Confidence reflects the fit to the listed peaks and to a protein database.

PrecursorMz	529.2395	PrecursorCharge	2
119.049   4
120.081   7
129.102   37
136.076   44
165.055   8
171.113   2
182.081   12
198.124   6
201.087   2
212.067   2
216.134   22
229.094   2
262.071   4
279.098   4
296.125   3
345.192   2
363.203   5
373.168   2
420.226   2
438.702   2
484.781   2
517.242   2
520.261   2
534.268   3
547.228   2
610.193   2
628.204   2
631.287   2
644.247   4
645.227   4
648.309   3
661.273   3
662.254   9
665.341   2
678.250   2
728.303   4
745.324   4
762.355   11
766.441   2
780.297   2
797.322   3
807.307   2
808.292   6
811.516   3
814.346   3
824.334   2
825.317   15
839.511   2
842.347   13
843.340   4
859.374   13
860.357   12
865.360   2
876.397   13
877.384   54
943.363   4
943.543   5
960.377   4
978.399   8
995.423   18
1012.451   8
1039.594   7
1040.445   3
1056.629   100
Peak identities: y(1)+ +Y 182.081; y(2)+ +N 296.125; y(7)+ 842.347; b(2)+ +SK 216.134; b(3)+ +F 363.203; b(4)+ +G 420.226; b(5)+ +N 534.268; b(6)+ +N 648.309; b(7)+ +N 762.355; b(8)+ +N 876.397; b(8)++ 438.702; y(2)-NH3+ 279.098; y(6)-NH3+ 678.250; y(7)-NH3+ 825.317; b(2)-H2O+ 198.124; b(3)-H2O+ 345.192; b(5)-NH3+ 517.242; b(6)-NH3+ 631.287; b(7)-NH3+ 745.324; b(7)-NH3++ 373.168; b(8)-NH3+ 859.374; immonium F 120.081; immonium Y 136.076
Candidates: {"SKFGNNNNY": 0.99}
Modified residues: none; Molecular formula: C45H64N14O16; Theoretical neutral mass: 1056.4625 Da; Mass error: +1.9 ppm; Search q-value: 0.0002; Organism: Homo sapiens; Precursor neutral mass: 1056.464 Da; Residues whose order the peaks leave open: S1-K2

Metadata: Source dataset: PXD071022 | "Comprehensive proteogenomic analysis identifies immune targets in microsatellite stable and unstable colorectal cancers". The sample is from Homo sapiens. Conditions of this sample: material: primary tumor tissue (colon); clinical group: colorectal adenocarcinoma; extract: HLA class I peptides (W6/32 immunoprecipitation). Keep in mind that nobody digested this sample with a protease before measuring it. MS instrument: Orbitrap Ascend.